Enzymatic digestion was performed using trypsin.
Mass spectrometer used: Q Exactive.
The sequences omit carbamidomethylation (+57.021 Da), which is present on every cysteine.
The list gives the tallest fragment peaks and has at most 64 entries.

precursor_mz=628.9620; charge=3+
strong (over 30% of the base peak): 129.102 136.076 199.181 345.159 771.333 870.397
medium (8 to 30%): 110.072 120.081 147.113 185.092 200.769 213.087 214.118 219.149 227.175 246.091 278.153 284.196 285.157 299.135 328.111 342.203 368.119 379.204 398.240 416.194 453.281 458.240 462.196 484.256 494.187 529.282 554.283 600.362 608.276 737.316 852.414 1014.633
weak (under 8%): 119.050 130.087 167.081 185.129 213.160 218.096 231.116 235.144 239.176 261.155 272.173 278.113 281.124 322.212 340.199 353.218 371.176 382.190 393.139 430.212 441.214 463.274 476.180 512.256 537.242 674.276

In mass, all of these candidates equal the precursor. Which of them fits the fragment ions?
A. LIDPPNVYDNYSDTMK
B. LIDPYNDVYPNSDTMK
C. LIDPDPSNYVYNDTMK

Candidate C. The matched b and y ions number 5 for A, 5 for B and 10 for C.

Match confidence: 0.99
Assigned peaks: [(129.102, "y1-H2O"), (130.087, "y1-NH3"), (136.076, "Imm-Y"), (147.113, "y1"), (167.081, "int PS-H2O"), (185.092, "int PS"), (199.181, "a2"), (213.087, "int DP"), (227.175, "b2"), (278.113, "int NY"), (278.153, "y2"), (281.124, "int PSN-H2O"), (299.135, "int PSN"), (342.203, "b3"), (379.204, "y3"), (393.139, "int YND"), (462.196, "int PSNY"), (494.187, "int YNDT"), (554.283, "b5"), (608.276, "y5"), (674.276, "int PDPSNY"), (771.333, "y6"), (852.414, "b8"), (870.397, "y7")]